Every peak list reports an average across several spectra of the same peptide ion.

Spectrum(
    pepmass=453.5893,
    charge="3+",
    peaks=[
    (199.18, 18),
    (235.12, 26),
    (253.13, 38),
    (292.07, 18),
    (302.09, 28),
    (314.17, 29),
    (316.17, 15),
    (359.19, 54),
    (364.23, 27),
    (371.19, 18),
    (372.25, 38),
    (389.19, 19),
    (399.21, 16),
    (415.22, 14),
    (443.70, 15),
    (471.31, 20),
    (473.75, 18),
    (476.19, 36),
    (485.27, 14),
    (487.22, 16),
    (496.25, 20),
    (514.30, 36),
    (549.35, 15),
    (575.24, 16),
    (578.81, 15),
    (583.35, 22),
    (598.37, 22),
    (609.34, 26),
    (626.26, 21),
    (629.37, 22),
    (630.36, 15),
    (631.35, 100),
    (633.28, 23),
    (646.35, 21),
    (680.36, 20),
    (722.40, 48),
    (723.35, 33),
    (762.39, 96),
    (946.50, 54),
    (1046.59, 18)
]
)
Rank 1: IAEVAIMC[Carbamidomethyl]VKPK (0.90)
Modified residues: carbamidomethylation on C8
Elemental formula: C60H107N15O16S2
Calculated mass: 1357.7462 Da
Share of listed intensity explained: 36%
Cleavages seen: 5 of 11
Stretches of unproven order: I1-E3, A5-I6, C8-V9, K10-K12
Fragment assignments:
ion	m/z
b3	314.17
internal-AIM	316.17
y3	372.25
y8++	473.75
internal-AIMC[Carbamidomethyl]	476.19
y10-H2O++	578.81
y5	631.35
y6	762.39
y8	946.50

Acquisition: The material is from Zea mays. Fragmentation method: CID.